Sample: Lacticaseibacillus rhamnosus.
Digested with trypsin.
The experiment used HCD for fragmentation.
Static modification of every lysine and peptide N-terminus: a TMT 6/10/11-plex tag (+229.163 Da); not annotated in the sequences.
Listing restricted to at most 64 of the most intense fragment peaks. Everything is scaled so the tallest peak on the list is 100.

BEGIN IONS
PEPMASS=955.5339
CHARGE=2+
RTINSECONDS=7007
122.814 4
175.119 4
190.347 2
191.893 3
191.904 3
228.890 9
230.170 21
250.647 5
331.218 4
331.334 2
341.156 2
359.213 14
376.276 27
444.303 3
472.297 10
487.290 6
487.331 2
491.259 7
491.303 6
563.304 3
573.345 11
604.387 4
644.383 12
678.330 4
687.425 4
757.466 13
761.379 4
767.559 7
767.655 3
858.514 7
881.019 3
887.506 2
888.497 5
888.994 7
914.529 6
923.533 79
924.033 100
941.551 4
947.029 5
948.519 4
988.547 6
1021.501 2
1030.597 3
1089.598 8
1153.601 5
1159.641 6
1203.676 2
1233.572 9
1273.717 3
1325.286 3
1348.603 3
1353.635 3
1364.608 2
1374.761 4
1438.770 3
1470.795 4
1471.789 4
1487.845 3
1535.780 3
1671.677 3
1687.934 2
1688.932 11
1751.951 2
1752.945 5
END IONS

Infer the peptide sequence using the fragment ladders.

The precursor sits at m/z 955.5339 with charge 2+, so the neutral mass is 1909.053 Da.

Reading from the C-terminal end, the y series starts at water plus a proton (19.018):
y1 376.276: +357.258 = K(+229.16)
y2 491.303: +115.027 = D
y3 604.387: +113.084 = L/I
y? 1153.601: +549.214 = a gap that this step does not resolve
y? 1438.770: +285.169 = a gap that this step does not resolve
Delta mass, final y ion to intact peptide (MH+): 471.29 = a gap (could be E + L/I, after taking off the terminal +229.16, in either order)

The b ions, taken from the N-terminus, build up from a proton (1.007):
b1 359.213: +358.206 = E with the terminal +229.16
b2 472.297: +113.084 = L/I
b3 573.345: +101.048 = T
b4 644.383: +71.038 = A
b5 757.466: +113.083 = L/I
b6 858.514: +101.048 = T
b8 1030.597: +172.083 = a gap (could be A + T, in either order)
b9 1159.641: +129.044 = E

Joining the ladders at b 1159.641 and y 604.387: 147.04 = M(+15.99)

Together the steps give ELTALT[172.083]EM[+15.9949]LDK, with each open stretch written as its mass. Leu and Ile weigh the same, so both are written L.

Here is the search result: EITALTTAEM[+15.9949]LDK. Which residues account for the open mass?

- TA: calculated 172.085, observed 172.083
The whole peptide comes to 1909.048 Da, against 1909.053 measured.

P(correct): 99%
Fragment assignments: 230.17: whole tag; 331.22: a(1); 359.21: b(1); 376.28: y(1); 444.30: a(2); 472.30: b(2); 491.30: y(2); 573.35: b(3); 604.39: y(3); 644.38: b(4); 687.43: y(4)-CH4SO; 757.47: b(5); 858.51: b(6); 887.51: y(6)-CH4SO; 923.53: prec-CH4SO 2+; 924.03: prec-CH4SO 2+ isotope; 941.55: b(7)-H2O; 988.55: y(7)-CH4SO; 1030.60: b(8); 1089.60: y(8)-CH4SO; 1153.60: y(8); 1159.64: b(9); 1273.72: y(10)-CH4SO; 1374.76: y(11)-CH4SO; 1438.77: y(11); 1470.80: b(12)-CH4SO; 1471.79: b(12)-CH4SO isotope; 1487.85: y(12)-CH4SO